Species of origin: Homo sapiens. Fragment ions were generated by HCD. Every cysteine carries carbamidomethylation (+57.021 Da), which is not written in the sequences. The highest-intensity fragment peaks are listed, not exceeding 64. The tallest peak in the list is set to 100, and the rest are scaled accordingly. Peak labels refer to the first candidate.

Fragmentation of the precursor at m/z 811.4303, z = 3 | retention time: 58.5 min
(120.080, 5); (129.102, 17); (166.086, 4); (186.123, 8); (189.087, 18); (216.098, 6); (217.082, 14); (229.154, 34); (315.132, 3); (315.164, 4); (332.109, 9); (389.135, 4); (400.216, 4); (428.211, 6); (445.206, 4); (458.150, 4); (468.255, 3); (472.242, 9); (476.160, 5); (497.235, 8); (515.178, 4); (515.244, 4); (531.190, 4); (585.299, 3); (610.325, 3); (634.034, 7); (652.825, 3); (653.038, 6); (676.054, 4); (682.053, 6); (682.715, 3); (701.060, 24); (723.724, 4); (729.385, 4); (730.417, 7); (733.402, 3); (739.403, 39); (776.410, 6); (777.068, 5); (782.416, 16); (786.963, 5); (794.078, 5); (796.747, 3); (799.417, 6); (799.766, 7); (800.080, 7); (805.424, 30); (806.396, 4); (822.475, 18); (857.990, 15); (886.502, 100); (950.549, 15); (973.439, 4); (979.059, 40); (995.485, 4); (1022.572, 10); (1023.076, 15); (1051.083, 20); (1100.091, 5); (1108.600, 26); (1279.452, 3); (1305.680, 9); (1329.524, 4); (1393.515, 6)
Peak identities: 730.417 (y13^2), 786.963 (y14^2 +L), 822.475 (y15^2 +A), 857.990 (y16^2 +A), 886.502 (y17^2 +G), 950.549 (y18^2 +K), 979.059 (y19^2 +G), 1022.572 (y20^2 +S), 1051.083 (y21^2 +G), 701.060 (y21^3), 1108.600 (y22^2 +D), 739.403 (y22^3), 782.416 (y23^3 +E), 217.082 (b2 +SE), 332.109 (b3 +D), 389.135 (b4 +G), 476.160 (b5 +S), 973.439 (b11), 186.123 (y3-18^2), 1100.091 (y22-17^2), 458.150 (b5-18), 515.178 (b6-18), 189.087 (a2), 805.424 (precursor-18^3), 1023.076 (y20^2+i)
Plausible peptides:
#1 SEDGSGKGAALVTAVACRLAQ[Deamidated]LTR, probability 0.90
Chemical formula: C100H174N32O36S
Theoretical neutral mass: 2431.2489 Da
Mass error: +8.3 ppm
Cleavages seen: 11 of 23
From protein: Hexokinase-3 (HK3, P52790)
Protein's organism: Homo sapiens
Precursor neutral mass: 2431.269 Da
Order taken from the database: V12-R24